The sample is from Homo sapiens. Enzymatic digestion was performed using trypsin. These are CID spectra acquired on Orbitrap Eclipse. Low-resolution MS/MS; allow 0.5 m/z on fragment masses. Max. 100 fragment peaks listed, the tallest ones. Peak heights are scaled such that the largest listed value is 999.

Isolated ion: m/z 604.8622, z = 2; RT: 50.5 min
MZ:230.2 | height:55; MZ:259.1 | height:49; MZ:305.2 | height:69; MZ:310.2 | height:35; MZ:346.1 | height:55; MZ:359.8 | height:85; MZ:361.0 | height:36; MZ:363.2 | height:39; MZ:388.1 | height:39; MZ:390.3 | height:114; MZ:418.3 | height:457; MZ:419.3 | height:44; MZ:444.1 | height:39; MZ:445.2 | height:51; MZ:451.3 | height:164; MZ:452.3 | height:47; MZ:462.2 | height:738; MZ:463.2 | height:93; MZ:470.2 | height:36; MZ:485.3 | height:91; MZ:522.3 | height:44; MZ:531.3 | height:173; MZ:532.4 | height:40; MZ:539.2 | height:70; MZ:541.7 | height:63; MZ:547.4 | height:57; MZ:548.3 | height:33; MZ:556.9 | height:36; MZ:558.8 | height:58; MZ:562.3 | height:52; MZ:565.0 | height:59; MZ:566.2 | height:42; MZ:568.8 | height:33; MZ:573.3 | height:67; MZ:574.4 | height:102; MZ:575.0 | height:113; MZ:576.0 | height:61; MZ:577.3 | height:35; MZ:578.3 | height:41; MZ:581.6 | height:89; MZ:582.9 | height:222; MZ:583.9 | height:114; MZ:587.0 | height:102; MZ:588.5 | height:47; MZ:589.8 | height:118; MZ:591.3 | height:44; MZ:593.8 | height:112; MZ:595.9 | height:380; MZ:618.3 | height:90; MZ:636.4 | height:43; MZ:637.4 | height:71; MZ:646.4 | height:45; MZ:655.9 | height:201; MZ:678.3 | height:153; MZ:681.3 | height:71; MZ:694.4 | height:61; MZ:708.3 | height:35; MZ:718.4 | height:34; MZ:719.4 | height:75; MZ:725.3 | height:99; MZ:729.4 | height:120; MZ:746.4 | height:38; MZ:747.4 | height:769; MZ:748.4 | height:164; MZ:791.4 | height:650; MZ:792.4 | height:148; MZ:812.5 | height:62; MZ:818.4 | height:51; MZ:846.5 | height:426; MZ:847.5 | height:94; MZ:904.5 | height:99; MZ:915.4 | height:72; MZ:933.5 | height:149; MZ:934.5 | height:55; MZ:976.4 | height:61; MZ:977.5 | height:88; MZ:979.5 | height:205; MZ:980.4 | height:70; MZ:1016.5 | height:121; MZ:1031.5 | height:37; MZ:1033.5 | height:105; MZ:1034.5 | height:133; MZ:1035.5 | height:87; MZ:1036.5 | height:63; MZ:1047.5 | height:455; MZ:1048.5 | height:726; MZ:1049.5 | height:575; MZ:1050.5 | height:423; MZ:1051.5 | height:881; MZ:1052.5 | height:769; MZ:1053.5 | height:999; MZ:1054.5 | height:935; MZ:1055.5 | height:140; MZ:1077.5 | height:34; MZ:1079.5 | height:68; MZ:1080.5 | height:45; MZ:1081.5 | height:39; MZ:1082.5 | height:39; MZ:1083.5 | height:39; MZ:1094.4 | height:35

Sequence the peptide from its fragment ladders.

The uncharged mass of the precursor at m/z 604.8622 (2+) is 1207.710 Da.

Reading from the C-terminal end, the y series starts at water plus a proton (19.018):
y 363.2: +344.2 = a gap of unknown composition
y 462.2: +99.0 = V
y 591.3: +129.1 = E
y 678.3: +87.0 = S
y 791.4: +113.1 = L/I
Between the last y ion and the whole peptide (MH+): 417.3 = L/I with the terminal +304.21

b series, read from the N-terminus, starting from a proton (1.007):
b1 418.3: +417.3 = L/I with the terminal +304.21
b2 531.3: +113.0 = L/I
b3 618.3: +87.0 = S
b4 747.4: +129.1 = E
b5 846.5: +99.1 = V
b6 933.5: +87.0 = S
b7 1034.5: +101.0 = T
Whole peptide (MH+, less water) minus the last b ion: 156.2 = R

We match the spectrum to [TMTpro]-ILSEVSTR, calculated mass 1207.710 Da. Caveat: nothing in these steps tells L from I.

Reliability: 95%
Annotation: y2-NH3 (259.1) | y3-NH3 (346.1) | y3 (363.2) | a1 (390.3) | b1 (418.3) | b1 iso1 (419.3) | y4-NH3 (445.2) | y4 (462.2) | y4 iso1 (463.2) | b2 (531.3) | b2 iso1 (532.4) | y5-H2O (573.3) | y5 (591.3) | p-H2O++ (595.9) | b3 (618.3) | y6 (678.3) | a4 (719.4) | b4-H2O (729.4) | b4 (747.4) | b4 iso1 (748.4) | y7 (791.4) | y7 iso1 (792.4) | b5 (846.5) | b5 iso1 (847.5) | b6-H2O (915.4) | b6 (933.5) | b6 iso1 (934.5) | b7-H2O (1016.5) | b7 (1034.5) | b7 iso1 (1035.5)